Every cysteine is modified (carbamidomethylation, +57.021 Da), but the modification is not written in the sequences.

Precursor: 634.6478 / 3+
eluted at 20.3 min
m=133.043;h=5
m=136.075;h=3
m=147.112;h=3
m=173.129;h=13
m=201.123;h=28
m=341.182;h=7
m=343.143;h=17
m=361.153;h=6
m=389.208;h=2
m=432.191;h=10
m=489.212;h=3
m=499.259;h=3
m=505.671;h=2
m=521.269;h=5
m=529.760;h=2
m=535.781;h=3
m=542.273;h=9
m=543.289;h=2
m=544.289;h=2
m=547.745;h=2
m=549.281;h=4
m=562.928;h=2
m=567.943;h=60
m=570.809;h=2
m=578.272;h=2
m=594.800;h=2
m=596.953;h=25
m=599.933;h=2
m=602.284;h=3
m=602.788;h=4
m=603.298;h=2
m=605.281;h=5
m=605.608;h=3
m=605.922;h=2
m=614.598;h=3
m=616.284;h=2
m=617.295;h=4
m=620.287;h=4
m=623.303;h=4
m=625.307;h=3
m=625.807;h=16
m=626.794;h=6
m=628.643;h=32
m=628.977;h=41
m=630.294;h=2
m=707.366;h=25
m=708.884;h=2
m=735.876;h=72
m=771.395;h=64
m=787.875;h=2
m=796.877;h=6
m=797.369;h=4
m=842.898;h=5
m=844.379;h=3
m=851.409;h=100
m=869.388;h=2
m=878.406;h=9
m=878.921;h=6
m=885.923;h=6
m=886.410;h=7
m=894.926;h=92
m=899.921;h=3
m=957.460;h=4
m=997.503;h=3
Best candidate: ISCAGPQTYREHLGGQK, high
Elemental formula: C80H128N26O26S
Calculated monoisotopic mass: 1900.9214 Da
Mass error: +0.1 ppm
Share of listed intensity explained: 80%
Residues the ladder does not order: P6-T8, Y9-Q16
Assignments: {"147.112": "y1+", "544.289": "y9++", "707.366": "y12++", "735.876": "y13++", "771.395": "y14++", "851.409": "y15++", "567.943": "y15+++", "894.926": "y16++", "596.953": "y16+++", "201.123": "b2+", "361.153": "b3+", "432.191": "b4+", "489.212": "b5+", "842.898": "y15-NH3++", "885.923": "y16-H2O++", "886.410": "y16-NH3++", "343.143": "b3-H2O+", "173.129": "a2+", "628.643": "precursor-H2O+++", "628.977": "precursor-NH3+++", "549.281": "int(QTYR)", "133.043": "immonium C(cam)", "136.075": "immonium Y"}

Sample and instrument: Sample details: run type: standard. The experiment used HCD for fragmentation. Sample: chemically synthesised peptides.